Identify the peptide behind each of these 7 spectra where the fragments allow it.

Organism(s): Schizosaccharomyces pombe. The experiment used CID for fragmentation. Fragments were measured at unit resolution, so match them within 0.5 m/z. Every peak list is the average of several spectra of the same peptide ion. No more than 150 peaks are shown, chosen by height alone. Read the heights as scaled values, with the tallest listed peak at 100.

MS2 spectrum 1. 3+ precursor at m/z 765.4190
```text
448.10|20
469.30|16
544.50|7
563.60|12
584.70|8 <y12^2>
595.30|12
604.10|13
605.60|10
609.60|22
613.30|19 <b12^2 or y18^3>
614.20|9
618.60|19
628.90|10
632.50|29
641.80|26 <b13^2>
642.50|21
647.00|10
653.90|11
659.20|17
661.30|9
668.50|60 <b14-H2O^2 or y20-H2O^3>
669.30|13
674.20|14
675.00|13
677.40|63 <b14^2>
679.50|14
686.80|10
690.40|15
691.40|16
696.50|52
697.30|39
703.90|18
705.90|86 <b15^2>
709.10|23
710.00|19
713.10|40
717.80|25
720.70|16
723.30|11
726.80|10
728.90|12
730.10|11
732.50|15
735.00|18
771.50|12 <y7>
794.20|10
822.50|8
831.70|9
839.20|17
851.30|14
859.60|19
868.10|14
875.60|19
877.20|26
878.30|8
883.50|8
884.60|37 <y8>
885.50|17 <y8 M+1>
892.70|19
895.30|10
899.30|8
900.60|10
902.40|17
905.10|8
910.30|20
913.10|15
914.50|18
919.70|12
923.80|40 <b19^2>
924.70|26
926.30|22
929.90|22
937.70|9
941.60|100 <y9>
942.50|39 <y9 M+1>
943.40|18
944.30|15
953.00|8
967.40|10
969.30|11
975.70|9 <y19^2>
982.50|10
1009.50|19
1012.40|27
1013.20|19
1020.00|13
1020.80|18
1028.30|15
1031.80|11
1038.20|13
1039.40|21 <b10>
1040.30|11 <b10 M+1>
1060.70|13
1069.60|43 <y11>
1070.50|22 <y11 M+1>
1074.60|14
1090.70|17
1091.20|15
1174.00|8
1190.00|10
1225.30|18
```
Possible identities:
1) ESGALLMHEASVGAGLPIISTLK | 0.98
Mods: none | Monoisotopic mass: 2293.2352 Da | Share of listed intensity explained: 32% | Organism: Schizosaccharomyces pombe

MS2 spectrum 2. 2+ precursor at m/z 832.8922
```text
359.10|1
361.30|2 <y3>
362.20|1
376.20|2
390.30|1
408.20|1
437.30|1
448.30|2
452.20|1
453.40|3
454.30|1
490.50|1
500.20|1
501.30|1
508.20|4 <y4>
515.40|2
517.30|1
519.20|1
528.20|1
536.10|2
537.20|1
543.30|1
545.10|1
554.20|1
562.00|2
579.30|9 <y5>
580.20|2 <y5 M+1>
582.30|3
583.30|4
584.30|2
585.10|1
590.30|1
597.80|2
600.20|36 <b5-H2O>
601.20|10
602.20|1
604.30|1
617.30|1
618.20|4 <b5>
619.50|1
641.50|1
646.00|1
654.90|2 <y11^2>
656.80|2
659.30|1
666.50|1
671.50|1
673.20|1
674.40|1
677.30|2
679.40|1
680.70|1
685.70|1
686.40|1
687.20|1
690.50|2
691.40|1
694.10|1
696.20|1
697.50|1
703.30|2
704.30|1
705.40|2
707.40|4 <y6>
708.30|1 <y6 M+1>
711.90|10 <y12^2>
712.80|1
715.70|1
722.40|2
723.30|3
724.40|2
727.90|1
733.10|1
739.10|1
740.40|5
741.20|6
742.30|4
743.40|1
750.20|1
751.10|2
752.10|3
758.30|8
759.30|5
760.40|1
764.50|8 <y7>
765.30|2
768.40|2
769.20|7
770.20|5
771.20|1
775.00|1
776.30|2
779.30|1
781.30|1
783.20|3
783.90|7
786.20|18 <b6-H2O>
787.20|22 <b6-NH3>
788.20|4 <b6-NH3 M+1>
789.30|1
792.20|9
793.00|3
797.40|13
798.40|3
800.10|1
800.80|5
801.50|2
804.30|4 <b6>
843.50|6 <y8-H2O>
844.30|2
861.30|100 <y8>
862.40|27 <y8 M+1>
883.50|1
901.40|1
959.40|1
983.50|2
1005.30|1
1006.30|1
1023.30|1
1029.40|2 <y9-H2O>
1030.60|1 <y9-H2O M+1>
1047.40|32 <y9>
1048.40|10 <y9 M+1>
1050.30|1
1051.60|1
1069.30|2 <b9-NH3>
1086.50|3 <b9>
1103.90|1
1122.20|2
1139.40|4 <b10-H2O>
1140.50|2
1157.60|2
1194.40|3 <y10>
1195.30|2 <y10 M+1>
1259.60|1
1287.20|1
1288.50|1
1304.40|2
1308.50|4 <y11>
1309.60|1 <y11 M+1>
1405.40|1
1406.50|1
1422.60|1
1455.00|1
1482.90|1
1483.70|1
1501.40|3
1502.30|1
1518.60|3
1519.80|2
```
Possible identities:
1) EINNM[Oxidation]WPGQAM[Oxidation]TLK | 0.99
Mods: oxidation on M5 and oxidation on M11 | Monoisotopic mass: 1663.7698 Da | Share of listed intensity explained: 58% | Organism: Schizosaccharomyces pombe

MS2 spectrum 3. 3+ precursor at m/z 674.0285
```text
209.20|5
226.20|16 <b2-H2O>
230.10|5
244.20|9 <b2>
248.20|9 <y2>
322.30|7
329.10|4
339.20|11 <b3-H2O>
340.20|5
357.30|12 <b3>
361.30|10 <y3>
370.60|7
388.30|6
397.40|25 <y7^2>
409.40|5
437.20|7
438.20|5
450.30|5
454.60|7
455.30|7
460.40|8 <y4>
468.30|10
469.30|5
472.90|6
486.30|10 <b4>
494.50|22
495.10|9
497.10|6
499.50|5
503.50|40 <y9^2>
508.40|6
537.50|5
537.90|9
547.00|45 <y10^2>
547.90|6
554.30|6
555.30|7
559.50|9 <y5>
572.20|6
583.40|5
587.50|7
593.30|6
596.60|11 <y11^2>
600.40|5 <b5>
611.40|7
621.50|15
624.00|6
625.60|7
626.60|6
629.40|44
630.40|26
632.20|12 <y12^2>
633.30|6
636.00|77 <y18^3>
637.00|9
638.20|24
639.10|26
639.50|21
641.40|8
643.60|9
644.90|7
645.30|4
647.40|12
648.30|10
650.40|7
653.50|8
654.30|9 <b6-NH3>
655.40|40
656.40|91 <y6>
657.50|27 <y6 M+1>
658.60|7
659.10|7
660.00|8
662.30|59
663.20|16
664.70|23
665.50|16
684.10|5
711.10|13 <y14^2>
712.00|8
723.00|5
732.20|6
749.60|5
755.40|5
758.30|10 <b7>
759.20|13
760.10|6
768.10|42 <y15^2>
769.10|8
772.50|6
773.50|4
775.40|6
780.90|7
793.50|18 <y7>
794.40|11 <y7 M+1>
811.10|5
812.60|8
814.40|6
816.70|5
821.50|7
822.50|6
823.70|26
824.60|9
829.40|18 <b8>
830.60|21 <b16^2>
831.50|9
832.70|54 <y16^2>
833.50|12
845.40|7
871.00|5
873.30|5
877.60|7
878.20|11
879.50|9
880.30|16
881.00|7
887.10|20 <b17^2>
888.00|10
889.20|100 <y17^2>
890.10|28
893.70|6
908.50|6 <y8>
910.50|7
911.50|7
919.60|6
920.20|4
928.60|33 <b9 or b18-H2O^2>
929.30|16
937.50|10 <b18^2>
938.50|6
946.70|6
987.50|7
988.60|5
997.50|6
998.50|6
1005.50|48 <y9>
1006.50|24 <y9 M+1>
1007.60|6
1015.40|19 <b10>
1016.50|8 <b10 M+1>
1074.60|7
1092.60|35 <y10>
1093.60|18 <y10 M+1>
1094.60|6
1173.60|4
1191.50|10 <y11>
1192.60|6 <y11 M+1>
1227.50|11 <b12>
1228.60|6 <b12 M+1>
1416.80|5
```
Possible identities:
1) DKLENASAVSPDHPVVITK | 0.99
Mods: none | Monoisotopic mass: 2019.0637 Da | Share of listed intensity explained: 49% | Organism: Schizosaccharomyces pombe

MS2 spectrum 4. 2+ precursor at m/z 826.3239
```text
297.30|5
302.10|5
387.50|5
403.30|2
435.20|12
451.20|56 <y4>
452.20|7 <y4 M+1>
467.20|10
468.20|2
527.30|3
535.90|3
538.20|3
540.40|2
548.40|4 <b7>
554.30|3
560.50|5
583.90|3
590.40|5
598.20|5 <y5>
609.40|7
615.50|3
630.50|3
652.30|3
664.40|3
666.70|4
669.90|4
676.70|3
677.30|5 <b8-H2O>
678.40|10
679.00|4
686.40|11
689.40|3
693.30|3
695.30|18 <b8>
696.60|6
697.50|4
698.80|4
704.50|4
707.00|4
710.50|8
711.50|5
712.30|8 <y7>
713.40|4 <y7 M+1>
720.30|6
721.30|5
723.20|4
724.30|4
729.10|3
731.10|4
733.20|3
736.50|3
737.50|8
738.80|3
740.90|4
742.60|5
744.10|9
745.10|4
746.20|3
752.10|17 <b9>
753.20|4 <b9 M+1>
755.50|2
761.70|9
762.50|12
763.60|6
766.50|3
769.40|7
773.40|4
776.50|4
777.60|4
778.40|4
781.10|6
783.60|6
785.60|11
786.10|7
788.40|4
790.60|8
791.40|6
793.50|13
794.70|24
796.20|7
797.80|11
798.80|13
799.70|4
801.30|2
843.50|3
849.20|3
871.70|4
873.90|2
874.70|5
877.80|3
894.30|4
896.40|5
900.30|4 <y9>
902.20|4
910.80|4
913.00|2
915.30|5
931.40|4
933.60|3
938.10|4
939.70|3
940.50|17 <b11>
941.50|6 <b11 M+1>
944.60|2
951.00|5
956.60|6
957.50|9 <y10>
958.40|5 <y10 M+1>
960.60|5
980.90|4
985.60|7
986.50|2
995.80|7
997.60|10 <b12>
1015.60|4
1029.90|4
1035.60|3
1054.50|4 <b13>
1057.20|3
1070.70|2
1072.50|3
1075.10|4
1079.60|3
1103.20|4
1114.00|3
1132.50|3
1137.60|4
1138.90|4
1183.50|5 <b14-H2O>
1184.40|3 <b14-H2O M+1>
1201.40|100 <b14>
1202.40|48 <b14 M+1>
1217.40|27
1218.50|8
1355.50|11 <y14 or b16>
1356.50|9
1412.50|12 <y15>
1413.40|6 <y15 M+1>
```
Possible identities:
1) APAGPPGM[Oxidation]GGMGGM[Oxidation]PGM[Oxidation]M | 0.55
2) APAGPPGM[Oxidation]GGMGGM[Oxidation]PGMM[Oxidation] | 0.35
Organism: Schizosaccharomyces pombe

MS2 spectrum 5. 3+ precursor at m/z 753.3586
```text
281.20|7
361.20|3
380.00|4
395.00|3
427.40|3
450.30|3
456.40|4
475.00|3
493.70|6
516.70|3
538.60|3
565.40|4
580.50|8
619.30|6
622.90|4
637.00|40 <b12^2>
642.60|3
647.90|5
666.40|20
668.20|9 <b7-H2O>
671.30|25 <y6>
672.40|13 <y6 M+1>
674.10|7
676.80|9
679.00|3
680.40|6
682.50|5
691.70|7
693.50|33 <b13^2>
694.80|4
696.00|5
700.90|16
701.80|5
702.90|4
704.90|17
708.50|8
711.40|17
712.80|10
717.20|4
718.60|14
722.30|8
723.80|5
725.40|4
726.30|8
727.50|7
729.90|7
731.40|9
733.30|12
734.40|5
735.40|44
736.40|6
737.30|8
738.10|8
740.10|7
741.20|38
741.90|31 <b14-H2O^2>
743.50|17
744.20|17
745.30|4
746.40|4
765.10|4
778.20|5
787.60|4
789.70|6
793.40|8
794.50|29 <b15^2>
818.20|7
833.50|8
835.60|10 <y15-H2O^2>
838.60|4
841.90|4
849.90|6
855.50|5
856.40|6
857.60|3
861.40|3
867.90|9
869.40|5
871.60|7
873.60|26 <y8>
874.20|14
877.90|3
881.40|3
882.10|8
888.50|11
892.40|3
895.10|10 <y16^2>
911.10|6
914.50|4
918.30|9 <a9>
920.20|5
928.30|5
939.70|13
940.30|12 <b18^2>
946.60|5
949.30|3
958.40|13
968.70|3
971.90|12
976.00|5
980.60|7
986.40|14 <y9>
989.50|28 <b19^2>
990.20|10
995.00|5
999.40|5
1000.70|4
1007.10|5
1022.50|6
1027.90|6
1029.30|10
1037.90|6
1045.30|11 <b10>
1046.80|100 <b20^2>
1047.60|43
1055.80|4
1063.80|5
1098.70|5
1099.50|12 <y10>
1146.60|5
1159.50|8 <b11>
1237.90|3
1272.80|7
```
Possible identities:
1) EPADGTDFLVNLIDSPGHVDF | 0.99
Mods: none | Monoisotopic mass: 2257.0539 Da | Share of listed intensity explained: 35% | Organism: Schizosaccharomyces pombe

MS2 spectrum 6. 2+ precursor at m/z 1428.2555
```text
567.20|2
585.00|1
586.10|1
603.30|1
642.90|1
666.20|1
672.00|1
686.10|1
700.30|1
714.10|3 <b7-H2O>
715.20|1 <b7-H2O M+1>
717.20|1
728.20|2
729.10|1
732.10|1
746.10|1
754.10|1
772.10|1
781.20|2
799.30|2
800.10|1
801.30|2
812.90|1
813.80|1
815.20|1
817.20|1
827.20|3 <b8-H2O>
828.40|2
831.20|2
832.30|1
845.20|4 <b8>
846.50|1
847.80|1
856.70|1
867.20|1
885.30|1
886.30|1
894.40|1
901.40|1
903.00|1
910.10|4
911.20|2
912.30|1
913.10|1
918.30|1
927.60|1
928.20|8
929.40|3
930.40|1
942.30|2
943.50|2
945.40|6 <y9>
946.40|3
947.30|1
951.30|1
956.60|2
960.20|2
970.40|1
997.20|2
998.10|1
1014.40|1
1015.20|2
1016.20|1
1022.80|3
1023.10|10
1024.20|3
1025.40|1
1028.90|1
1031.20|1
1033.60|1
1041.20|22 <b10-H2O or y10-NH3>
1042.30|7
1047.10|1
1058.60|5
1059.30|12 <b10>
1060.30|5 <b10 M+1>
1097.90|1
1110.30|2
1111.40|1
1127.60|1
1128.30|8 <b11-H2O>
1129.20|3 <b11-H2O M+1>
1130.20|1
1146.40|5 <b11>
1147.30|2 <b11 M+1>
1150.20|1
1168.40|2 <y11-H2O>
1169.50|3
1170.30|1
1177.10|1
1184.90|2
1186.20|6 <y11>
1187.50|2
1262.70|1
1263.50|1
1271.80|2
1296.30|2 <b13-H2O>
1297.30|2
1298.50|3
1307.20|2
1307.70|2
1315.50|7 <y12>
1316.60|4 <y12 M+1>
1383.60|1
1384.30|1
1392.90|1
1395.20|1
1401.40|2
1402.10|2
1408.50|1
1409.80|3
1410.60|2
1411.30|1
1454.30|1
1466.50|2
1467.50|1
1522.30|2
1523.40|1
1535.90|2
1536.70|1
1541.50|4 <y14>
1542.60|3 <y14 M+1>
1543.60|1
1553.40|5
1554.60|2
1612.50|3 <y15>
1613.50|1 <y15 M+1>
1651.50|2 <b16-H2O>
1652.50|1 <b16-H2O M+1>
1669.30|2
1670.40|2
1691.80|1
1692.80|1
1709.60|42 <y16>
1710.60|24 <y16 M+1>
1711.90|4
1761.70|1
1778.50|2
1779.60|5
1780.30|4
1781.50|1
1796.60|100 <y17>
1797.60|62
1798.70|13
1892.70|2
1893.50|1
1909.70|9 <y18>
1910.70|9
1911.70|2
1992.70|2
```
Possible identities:
1) ELAGVDFLTISPALLEQLNNSTDAVPK | 0.99
Mods: none | Monoisotopic mass: 2854.4964 Da | Share of listed intensity explained: 49% | Organism: Schizosaccharomyces pombe

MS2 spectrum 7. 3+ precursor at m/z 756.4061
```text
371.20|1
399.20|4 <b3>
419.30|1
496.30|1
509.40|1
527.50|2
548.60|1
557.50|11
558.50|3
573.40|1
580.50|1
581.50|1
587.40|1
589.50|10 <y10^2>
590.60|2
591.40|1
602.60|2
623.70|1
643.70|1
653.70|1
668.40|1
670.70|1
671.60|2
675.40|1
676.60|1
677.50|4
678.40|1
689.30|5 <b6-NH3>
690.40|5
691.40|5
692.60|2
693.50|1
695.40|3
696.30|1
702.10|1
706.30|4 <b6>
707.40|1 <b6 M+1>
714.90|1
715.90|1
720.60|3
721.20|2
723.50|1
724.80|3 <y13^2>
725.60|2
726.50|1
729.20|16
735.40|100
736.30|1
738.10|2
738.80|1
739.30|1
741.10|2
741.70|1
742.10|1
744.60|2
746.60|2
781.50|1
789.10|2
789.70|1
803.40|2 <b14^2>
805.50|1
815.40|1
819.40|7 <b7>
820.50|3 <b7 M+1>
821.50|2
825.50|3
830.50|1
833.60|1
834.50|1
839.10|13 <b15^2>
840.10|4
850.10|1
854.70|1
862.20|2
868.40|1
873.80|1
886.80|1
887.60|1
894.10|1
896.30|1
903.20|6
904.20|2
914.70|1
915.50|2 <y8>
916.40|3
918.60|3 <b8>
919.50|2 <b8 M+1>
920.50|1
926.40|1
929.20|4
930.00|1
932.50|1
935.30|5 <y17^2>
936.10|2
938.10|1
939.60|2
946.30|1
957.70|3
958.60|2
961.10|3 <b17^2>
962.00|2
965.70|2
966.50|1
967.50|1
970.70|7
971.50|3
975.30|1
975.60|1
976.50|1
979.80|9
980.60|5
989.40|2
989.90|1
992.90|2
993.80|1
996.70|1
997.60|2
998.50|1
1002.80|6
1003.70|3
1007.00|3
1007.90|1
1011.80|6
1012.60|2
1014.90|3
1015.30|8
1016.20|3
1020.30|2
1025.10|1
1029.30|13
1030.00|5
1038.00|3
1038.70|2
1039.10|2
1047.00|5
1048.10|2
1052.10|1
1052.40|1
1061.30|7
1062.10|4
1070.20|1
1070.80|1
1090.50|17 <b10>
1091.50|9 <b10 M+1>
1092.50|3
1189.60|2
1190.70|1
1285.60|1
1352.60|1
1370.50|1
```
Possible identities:
1) C[Pyro-carbamidomethyl]VRPPIIVGDVYRPAPM[Oxidation]TVK | 0.99
Mods: cyclised carbamidomethylation on C1 and oxidation on M17 | Monoisotopic mass: 2266.1966 Da | Share of listed intensity explained: 19% | Organism: Schizosaccharomyces pombe